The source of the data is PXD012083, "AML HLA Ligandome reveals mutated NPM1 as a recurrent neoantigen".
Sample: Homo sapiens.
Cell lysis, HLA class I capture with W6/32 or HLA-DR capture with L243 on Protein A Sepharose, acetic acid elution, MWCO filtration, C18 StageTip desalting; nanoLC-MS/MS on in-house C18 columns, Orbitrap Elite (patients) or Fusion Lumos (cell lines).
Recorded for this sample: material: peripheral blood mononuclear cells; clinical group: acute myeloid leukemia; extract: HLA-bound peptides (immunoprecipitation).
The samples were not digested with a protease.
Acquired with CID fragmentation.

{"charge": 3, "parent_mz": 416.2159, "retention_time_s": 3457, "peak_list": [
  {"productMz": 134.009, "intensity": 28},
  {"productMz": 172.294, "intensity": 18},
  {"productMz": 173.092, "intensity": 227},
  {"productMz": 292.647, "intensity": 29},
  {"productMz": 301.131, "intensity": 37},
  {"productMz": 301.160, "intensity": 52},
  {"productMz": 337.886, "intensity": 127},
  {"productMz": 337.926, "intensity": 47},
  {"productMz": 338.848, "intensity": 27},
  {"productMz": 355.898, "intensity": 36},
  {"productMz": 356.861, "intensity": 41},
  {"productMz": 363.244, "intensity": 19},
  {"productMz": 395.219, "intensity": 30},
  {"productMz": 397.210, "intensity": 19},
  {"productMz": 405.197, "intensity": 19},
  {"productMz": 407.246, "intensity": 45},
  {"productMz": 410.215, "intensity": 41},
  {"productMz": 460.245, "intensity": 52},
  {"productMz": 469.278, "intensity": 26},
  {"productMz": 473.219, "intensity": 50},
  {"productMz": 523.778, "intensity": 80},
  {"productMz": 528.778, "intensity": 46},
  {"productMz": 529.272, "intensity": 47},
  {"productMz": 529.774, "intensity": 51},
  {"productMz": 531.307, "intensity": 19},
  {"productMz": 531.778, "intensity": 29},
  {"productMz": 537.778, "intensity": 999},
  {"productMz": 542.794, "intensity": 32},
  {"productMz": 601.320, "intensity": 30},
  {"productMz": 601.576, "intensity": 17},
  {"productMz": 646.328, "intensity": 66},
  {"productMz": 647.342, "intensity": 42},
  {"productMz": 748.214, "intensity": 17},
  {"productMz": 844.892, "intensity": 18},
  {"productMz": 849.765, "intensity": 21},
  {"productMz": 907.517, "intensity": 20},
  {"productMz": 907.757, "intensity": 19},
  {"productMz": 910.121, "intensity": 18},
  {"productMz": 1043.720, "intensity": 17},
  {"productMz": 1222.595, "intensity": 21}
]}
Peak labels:
m/z 173.092: y2
m/z 473.219: y4
m/z 601.320: y5
m/z 301.160: y5 2+
m/z 531.307: b4
m/z 646.328: b5
m/z 537.778: b8 2+
m/z 292.647: y5-NH3 2+
m/z 460.245: b7-H2O 2+
m/z 528.778: b8-H2O 2+
m/z 529.272: b8-NH3 2+
m/z 410.215: parent-H2O 3+
m/z 301.131: internal YH
m/z 529.774: b8-NH3 2+ M+1
Assignment: RINFDKYHPG (fairly confident, 90%)
Precursor mass error: +0.3 ppm
Share of listed intensity explained: 68%
Cleavages seen: 4 of 9
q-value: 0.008
Source protein: Large ribosomal subunit protein uL15 (RPL27A, P46776)
Residues: 42-51
Species: Homo sapiens
Precursor neutral mass: 1245.626 Da